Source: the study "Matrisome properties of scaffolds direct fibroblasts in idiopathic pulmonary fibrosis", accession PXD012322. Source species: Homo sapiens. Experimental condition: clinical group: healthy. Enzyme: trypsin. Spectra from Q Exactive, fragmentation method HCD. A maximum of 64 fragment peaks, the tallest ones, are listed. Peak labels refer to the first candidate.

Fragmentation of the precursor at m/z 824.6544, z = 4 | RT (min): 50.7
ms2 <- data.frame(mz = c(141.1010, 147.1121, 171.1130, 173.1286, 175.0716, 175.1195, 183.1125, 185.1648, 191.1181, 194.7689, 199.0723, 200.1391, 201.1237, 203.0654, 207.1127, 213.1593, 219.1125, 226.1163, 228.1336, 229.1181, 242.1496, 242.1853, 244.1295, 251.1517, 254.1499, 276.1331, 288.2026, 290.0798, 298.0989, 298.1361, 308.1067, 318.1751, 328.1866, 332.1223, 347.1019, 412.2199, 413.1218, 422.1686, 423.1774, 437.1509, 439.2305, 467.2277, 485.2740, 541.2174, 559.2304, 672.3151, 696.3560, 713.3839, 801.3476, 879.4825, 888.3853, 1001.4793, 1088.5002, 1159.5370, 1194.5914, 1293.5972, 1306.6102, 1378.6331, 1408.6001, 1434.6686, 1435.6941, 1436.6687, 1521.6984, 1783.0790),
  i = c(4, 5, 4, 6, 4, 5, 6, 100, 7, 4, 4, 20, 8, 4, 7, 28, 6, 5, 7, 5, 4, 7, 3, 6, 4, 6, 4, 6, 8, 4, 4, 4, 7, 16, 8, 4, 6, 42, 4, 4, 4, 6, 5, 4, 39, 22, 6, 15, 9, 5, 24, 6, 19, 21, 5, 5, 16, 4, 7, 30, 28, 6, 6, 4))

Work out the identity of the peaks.
147.1121: y1 +K
422.1686: y3 +C(cam)D
559.2304: y4 +H
672.3151: y5 +L
801.3476: y6 +E
888.3853: y7 +S
1001.4793: y8 +L
1088.5002: y9 +S
1159.5370: y10 +A
1306.6102: y11 +F
1434.6686: y13 +GA
1194.5914: y21 2+
213.1593: b2 +VL
328.1866: b3 +D
244.1295: y2-H2O
541.2174: y4-H2O
185.1648: a2
171.1130: int GL
173.1286: int SL-CO
175.0716: int DS-CO
183.1125: int SL-H2O
191.1181: int AF-CO
201.1237: int SL
203.0654: int DS
219.1125: int AF
229.1181: int LD
242.1496: int QL
242.1853: int LK
251.1517: int LH
276.1331: int GAF
290.0798: int C(cam)E
308.1067: int FC(cam)
347.1019: int C(cam)EG
413.1218: int HC(cam)D
437.1509: int FC(cam)E
485.2740: int KQLD

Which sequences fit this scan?
VLDSFC(cam)EGLKQLDDLKGAFASLSELHC(cam)DK, 99%

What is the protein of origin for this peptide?
Hemoglobin fetal subunit beta (P02081, Bos taurus), residues 66 to 94.

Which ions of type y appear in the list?
y1, y3, y4, y5, y6, y7, y8, y9, y10, y11, y13 and y21.